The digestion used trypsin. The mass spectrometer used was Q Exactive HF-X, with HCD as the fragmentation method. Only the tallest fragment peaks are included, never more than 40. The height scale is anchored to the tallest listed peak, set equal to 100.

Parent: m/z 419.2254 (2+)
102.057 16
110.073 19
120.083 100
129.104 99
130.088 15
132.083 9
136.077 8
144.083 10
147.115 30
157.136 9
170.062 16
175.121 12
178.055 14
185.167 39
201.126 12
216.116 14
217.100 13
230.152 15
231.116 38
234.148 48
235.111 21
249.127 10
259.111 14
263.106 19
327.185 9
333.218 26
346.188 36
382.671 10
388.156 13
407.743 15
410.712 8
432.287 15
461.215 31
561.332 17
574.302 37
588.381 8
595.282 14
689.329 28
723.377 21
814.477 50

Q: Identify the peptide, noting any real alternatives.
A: EFEVVSK (confidence 99%)

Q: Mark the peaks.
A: 102.057 = a1; 120.083 = Imm-F; 129.104 = y1-H2O; 130.088 = y1-NH3; 147.115 = y1; 234.148 = y2; 249.127 = a2; 259.111 = b2-H2O; 333.218 = y3; 346.188 = y6-NH3 2+; 388.156 = b3-H2O; 410.712 = precursor-NH3 2+; 432.287 = y4; 561.332 = y5

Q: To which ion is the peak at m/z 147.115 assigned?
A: m/z 147.115, ion y1, the last residue (K), charge 1+.

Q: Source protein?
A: UvrABC system protein B (uvrB, A0AB35FXK9, Leuconostoc gelidum), residues 9 to 15.

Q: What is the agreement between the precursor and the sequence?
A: m/z calculated: 419.2213. Resulting error: +9.9 ppm.